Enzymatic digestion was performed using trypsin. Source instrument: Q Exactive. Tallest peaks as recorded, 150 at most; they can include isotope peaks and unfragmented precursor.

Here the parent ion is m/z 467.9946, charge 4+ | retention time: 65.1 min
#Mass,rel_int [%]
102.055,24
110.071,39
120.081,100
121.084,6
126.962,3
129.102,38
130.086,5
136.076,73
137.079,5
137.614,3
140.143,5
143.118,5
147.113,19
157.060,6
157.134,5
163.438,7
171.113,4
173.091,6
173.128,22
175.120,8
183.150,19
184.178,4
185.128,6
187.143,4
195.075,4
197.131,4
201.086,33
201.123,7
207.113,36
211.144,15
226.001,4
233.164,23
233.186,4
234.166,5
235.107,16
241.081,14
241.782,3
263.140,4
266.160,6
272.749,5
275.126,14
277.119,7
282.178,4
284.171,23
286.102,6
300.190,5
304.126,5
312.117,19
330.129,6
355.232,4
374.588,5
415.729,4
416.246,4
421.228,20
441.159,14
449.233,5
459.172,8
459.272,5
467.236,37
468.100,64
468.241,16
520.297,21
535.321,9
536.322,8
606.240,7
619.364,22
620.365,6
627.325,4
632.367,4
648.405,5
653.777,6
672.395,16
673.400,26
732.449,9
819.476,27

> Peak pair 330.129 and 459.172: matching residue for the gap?
A gap of 129.043 fits glutamate (E), residue mass 129.043.

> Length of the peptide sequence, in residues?
The peptide is 16 residues long.

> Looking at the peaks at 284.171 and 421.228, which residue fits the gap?
The difference is 137.057, which corresponds to histidine (H), residue mass 137.059.

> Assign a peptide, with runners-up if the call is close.
1. EEAEFPIAYSIVVHHK - 0.99

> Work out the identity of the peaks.
a1 = 102.055, imm. H = 110.071, imm. F = 120.081, imm. F isotope = 121.084, y1-H2O = 129.102, y1-NH3 = 130.086, imm. Y = 136.076, imm. Y isotope = 137.079, y1 = 147.113, int. IA-CO = 157.134, int. EA-CO = 173.091, int. SI-CO = 173.128, int. PI-CO = 183.150, int. IA = 185.128, int. EA = 201.086, int. SI = 201.123, int. AY-CO = 207.113, int. PI = 211.144, int. AY = 235.107, b2-H2O = 241.081, y2-H2O = 266.160, int. HH = 275.126, int. EF = 277.119, int. PIA = 282.178, y2 = 284.171, int. SIV = 300.190, b3-H2O = 312.117, b3 = 330.129, y3 = 421.228, b4-H2O = 441.159, b4 = 459.172, y4 = 520.297, b5 = 606.240, y5 = 619.364, y5 isotope = 620.365, y11 2+ = 632.367, y6 = 732.449, y7 = 819.476

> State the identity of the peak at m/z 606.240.
m/z 606.240, ion b5, the first 5 residues (EEAEF), charge 1+.

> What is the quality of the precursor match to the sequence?
Expected m/z 467.9940; deviation +1.3 ppm.